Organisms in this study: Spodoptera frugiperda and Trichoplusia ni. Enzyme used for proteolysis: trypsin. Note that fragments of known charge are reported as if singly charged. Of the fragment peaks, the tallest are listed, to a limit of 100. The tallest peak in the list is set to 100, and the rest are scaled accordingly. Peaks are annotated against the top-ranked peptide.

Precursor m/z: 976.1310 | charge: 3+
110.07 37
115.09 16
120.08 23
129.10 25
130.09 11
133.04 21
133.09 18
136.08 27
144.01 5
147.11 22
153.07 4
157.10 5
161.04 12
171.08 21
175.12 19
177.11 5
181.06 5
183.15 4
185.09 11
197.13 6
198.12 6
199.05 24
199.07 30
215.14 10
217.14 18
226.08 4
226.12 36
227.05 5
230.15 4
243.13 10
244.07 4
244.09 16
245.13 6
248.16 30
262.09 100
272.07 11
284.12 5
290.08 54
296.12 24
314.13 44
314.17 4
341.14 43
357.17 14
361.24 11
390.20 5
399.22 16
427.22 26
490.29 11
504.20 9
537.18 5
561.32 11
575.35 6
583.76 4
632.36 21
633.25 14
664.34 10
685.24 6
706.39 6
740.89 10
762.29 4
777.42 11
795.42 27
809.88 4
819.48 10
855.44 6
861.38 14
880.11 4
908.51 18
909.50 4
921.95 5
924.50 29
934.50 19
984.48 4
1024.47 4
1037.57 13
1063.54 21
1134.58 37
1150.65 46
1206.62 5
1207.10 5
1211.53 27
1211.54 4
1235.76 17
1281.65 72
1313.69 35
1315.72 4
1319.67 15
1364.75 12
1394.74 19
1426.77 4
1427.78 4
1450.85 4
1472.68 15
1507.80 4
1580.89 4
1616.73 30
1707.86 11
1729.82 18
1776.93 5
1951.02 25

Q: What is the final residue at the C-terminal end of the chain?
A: K = lysine.

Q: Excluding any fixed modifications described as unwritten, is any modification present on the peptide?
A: Yes, modified as follows: carbamidomethylation on C1.

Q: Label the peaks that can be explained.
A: y(1) at 147.11, y(2) at 248.16, y(3) at 361.24, y(4) at 490.29, y(5) at 561.32, y(6) at 632.36, y(7) at 795.42, y(8) at 908.51, y(10) at 1150.65, y(11) at 1313.69, y(12) at 1426.77, y(15) at 1776.93, y(20)²⁺ at 1206.62, b(2) at 290.08, y(1)-H2O at 129.10, y(1)-NH3 at 130.09, y(2)-H2O at 230.15, y(7)-H2O at 777.42, b(2)-H2O at 272.07, a(1) at 133.04, a(2) at 262.09, internal AEI at 314.17, internal PQD at 341.14, internal PQDY at 504.20, internal DYEE at 537.18, internal PQDYE at 633.25, internal PQDYEE at 762.29, immonium H at 110.07, immonium Y at 136.08

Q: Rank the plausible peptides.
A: {"C[+57.0215]EPQDYEEVVNHLYEILYAAEITK": "firm, 99%"}

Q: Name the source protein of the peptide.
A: Uncharacterized protein C05D11.1-like (LOC118273517, A0A9R0EU95, Spodoptera frugiperda), residues 636 to 659 (shared; other genes: 1).

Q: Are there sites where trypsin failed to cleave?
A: Zero missed sites.

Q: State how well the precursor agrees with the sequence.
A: The calculated m/z comes out at 976.1320, for an error of -1.0 ppm.